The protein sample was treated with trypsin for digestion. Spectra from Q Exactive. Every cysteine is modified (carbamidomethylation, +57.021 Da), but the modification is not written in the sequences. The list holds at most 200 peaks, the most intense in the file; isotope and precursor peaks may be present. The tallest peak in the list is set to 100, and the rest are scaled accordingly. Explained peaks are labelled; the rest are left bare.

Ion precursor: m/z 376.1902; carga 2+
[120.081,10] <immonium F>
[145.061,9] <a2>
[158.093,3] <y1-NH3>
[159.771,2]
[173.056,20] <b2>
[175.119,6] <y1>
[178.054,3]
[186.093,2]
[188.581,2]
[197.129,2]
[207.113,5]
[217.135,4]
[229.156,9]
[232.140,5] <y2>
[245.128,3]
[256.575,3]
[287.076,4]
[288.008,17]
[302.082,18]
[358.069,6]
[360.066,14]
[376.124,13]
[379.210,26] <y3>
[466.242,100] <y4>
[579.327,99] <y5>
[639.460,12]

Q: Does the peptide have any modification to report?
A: Modifications to report: none.

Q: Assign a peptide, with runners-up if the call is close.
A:
  DGLSFGR: 0.99

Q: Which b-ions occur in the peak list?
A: b2.

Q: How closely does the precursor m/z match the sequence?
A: The mass error is -0.3 ppm, as the calculated m/z is 376.1903.